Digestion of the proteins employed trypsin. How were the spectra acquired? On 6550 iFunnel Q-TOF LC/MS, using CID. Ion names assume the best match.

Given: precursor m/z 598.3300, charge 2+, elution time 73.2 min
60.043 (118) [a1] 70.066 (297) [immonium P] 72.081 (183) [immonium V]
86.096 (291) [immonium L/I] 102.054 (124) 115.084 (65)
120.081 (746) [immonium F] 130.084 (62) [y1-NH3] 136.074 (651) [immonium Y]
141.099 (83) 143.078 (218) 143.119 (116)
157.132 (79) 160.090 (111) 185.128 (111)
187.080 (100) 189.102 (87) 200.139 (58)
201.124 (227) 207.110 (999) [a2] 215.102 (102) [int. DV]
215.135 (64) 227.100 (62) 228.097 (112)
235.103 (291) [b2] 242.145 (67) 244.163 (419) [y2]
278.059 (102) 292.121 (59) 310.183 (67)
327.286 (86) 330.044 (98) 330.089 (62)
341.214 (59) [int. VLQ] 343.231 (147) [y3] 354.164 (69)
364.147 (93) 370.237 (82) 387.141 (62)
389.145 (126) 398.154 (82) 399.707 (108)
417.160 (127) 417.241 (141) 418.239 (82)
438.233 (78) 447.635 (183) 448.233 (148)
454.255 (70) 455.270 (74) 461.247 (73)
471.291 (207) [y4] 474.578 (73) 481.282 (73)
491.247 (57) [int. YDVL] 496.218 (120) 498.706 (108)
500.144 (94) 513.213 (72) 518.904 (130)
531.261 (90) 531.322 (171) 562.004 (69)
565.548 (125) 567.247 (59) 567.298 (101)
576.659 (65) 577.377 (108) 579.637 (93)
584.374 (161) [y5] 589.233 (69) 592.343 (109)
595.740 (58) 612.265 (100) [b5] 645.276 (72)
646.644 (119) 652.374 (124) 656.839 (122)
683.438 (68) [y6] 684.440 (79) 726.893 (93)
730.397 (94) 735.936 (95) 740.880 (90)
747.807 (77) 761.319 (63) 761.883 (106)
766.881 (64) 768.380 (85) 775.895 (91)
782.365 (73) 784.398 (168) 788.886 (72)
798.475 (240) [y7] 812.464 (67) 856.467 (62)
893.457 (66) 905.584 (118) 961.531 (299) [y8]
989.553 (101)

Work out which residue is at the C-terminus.
K, that is, lysine.

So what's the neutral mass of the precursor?
Taking the proton mass 1.00728 off the m/z and then multiplying by 2 gives 1194.645 Da.

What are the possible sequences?
#1 SFYDVLQVPK - fairly high

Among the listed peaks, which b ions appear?
b2 and b5.

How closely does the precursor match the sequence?
We calculate m/z 598.3215, so the error is +14.2 ppm.